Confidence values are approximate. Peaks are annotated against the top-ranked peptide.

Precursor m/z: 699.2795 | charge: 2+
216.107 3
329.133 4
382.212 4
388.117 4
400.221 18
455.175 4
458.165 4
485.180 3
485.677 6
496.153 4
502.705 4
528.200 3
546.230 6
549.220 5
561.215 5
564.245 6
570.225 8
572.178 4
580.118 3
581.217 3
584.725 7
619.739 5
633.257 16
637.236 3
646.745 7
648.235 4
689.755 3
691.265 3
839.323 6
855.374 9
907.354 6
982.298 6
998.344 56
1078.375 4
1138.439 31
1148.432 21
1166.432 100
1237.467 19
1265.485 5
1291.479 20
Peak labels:
400.221,y4
546.230,b4-H2O
564.245,b4
633.257,b10 2+
998.344,b7
1078.375,b8-NH3
1138.439,a9
1148.432,b9-H2O
1166.432,b9
1265.485,b10
Hits:
* ERYDC[Carbamidomethyl]NC[Carbamidomethyl]PAVN | 0.90
Modified residues: carbamidomethylation on C5 and carbamidomethylation on C7 | Molecular formula: C55H84N18O21S2 | Theoretical neutral mass: 1396.5500 Da | Error: -4.0 ppm | Intensity explained: 61% | Backbone bonds with an ion: 4 of 10 | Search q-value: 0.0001 | From protein: Type IX secretion system membrane protein, PorP/SprF family (SAMN05444388_101236, A0A1M5G4C5) | Residues: 319-329 | Taxon: Flavobacterium johnsoniae | Measured neutral mass: 1396.544 Da

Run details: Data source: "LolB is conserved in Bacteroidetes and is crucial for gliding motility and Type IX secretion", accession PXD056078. Taxon: Flavobacterium johnsoniae. The digesting enzyme was trypsin. The instrument used was timsTOF Pro.